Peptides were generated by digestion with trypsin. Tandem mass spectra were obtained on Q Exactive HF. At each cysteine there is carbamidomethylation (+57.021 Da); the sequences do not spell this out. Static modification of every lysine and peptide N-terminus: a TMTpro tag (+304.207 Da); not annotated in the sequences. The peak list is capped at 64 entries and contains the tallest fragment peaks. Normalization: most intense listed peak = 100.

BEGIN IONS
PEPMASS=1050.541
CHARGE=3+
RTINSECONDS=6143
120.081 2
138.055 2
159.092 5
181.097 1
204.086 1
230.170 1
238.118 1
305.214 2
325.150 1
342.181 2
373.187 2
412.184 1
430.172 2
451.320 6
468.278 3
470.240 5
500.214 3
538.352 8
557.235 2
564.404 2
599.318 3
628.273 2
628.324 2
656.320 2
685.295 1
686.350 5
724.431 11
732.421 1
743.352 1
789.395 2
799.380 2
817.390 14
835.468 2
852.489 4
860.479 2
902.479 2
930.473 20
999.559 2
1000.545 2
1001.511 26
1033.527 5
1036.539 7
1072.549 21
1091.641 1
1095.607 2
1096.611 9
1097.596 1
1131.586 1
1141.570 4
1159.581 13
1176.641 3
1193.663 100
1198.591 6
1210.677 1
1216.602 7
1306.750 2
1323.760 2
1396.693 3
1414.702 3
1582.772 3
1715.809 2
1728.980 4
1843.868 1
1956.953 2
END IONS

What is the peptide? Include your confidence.
1. YMSMLAASGPTWDQLPPFQWSK (firm, 99%)

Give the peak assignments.
451.320 is y1, 538.352 is y2, 724.431 is y3, 852.489 is y4, 999.559 is y5, 1096.611 is y6, 1193.663 is y7, 1306.750 is y8, 468.278 is b1, 599.318 is b2, 686.350 is b3, 817.390 is b4, 930.473 is b5, 1001.511 is b6, 1072.549 is b7, 1159.581 is b8, 1216.602 is b9, 1414.702 is b11, 1715.809 is b13, 1843.868 is b14, 1956.953 is b15, 835.468 is y4-NH3, 1176.641 is y7-NH3, 799.380 is b4-H2O, 1141.570 is b8-H2O, 1198.591 is b9-H2O, 1396.693 is b11-H2O, 1582.772 is b12-H2O, 789.395 is a4, 902.479 is a5, 1131.586 is a8, 342.181 is internal PPF, 373.187 is internal PFQ, 430.172 is internal WDQ, 470.240 is internal PPFQ, 500.214 is internal PTWD, 628.273 is internal PTWDQ, 656.320 is internal PPFQW, 743.352 is internal PPFQWS, 120.081 is imm F, 159.092 is imm W, 305.214 is intact tag

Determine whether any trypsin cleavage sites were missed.
No.